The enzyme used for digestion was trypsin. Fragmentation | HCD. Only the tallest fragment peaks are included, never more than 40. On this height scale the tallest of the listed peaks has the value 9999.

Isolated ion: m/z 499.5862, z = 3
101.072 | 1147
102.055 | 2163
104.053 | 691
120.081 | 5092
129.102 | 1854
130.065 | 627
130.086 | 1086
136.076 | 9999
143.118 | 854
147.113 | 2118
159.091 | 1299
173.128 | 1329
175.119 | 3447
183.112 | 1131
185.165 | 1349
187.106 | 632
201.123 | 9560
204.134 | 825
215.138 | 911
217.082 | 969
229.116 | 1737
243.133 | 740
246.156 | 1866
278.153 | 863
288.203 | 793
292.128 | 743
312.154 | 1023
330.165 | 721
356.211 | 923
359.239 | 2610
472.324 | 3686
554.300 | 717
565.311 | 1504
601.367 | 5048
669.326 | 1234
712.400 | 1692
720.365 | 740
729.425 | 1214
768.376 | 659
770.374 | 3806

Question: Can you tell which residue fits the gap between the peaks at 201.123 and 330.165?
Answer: Gap of 129.042 observed, consistent with residue mass 129.043 for glutamate (E).

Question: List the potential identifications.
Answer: ISEMGSYQELLAR (near certain, 99%)

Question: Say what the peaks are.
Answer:
immonium Y 136.08
b2 201.12
y5 601.37
y4 472.32
y1 175.12
y3 359.24
immonium E 102.06
y2 246.16
y6-NH3 712.40
a2 173.13
y6 729.43
immonium Q 101.07
b2-H2O 183.11
b3-H2O 312.15
internal-SE 217.08
y6-H2O²⁺ 356.21
internal-EL-CO 215.14
internal-YQ 292.13
internal-EL 243.13
b3 330.17
immonium M 104.05

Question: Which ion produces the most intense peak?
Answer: The peak at m/z 136.076 is immonium Y: the immonium ion of tyrosine.

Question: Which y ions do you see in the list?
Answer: y1, y2, y3, y4, y5 and y6.